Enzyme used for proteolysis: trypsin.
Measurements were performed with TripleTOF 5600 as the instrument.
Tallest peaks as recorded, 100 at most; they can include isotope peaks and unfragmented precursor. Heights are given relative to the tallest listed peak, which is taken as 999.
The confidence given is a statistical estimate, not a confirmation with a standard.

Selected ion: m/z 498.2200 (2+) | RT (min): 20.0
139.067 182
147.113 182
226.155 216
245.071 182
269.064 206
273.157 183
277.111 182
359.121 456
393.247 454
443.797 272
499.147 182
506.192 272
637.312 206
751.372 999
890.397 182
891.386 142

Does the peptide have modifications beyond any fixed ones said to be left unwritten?
Modifications to report: none.

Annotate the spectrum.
{"147.11": "y1", "359.12": "b3", "393.25": "y3", "506.19": "internal NDEF", "637.31": "y5", "751.37": "y6"}

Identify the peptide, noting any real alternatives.
DENDEFVK
ID confidence: firm

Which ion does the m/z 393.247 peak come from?
The annotation at m/z 393.247 is y3, which stands for the last 3 residues (FVK), charge 1+.

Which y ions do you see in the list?
y1, y3, y5 and y6.

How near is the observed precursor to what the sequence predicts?
Using the theoretical m/z of 498.2195, one obtains an error of +1.1 ppm.

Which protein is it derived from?
2,3-bisphosphoglycerate-independent phosphoglycerate mutase (gpmI, Q8XDE9, Escherichia coli), residues 230 to 237.